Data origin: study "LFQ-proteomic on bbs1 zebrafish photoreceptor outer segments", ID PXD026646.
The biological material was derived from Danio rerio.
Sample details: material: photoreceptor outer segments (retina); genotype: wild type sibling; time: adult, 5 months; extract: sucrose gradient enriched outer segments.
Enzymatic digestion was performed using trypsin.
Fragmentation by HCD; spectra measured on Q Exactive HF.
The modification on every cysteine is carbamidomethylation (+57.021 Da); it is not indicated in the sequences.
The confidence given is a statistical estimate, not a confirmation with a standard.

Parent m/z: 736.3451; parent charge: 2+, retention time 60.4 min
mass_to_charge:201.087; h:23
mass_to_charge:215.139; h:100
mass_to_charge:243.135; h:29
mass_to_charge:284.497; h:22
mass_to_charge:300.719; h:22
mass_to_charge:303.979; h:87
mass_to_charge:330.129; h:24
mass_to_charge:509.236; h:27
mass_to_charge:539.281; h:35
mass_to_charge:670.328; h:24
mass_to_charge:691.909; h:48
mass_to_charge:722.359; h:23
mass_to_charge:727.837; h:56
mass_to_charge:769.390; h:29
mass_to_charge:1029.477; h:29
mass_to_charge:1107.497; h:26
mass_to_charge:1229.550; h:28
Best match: EIAEEMVMYQTK
Confidence: probable
Calculated monoisotopic mass: 1470.6735 Da; Precursor error: +1.5 ppm; Bonds covered: 5 of 11; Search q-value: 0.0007; Organism: Danio rerio; Order not shown by the fragments: E1-I2, A3-E4, E5-M6, Y9-K12
Peak assignments:
m/z 539.281: y4
m/z 670.328: y5
m/z 769.390: y6
m/z 1029.477: y8
m/z 1229.550: y10
m/z 243.135: b2
m/z 215.139: a2
m/z 727.837: precursor-17^2+
m/z 201.087: internal-AE
m/z 330.129: internal-AEE